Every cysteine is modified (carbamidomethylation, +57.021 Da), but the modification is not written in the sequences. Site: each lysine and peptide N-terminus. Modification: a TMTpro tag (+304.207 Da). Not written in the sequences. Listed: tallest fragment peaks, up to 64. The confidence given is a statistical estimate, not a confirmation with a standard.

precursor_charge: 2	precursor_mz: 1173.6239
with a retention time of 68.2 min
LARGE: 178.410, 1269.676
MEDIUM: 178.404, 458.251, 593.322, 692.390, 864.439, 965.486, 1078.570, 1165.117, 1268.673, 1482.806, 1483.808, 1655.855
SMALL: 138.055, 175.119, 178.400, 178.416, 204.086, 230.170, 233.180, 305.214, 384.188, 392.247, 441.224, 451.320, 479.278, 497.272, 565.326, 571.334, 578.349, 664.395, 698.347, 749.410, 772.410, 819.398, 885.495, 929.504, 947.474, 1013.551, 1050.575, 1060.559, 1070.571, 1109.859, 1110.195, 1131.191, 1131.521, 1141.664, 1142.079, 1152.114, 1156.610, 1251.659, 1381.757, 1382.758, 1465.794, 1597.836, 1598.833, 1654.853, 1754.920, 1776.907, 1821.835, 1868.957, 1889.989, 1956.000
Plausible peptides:
- SSNVGDTLPTGQLSNIPWR - 99%
Chemical formula: C96[13C]7H165N27[15N]2O33; Precursor mass error: +1.4 ppm; Measured neutral mass: 2345.233 Da; Residues the ladder does not order: P9-T10, S14-N15, P17-W18
Peaks accounted for: 175.119 [y1], 305.214 [cleaved tag], 384.188 [int(PTGQ)], 392.247 [b1], 441.224 [y3-NH3], 458.251 [y3], 479.278 [b2], 497.272 [int(PTGQL)], 565.326 [a3], 571.334 [y4], 593.322 [b3], 664.395 [a4], 692.390 [b4], 749.410 [b5], 772.410 [y6], 864.439 [b6], 885.495 [y7], 947.474 [b7-H2O], 965.486 [b7], 1013.551 [y8], 1050.575 [a8], 1060.559 [b8-H2O], 1070.571 [y9], 1078.570 [b8], 1165.117 [parent-NH3(2+)], 1251.659 [y11-NH3], 1268.673 [y11], 1269.676 [y11 isotope], 1381.757 [y12], 1382.758 [y12 isotope], 1482.806 [y13], 1483.808 [y13 isotope], 1597.836 [y14], 1598.833 [y14 isotope], 1654.853 [y15]

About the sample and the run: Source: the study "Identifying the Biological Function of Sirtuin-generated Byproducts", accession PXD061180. In terms of species, the sample is from Homo sapiens. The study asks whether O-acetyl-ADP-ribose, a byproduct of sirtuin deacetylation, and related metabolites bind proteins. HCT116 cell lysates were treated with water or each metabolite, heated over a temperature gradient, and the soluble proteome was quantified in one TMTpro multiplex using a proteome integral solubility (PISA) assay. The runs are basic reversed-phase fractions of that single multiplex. Conditions of this sample: strain: HCT116; material: cell lysate; extract: soluble fraction after 48-58 °C heat gradient; multiplexed treatments: water control, O-acetyl-ADP-ribose, ADP-ribose, nicotinamide, NAD, AMP (1 mM each). Enzymatic digestion was performed using trypsin. Fragmentation: HCD; instrument: Orbitrap Fusion Lumos.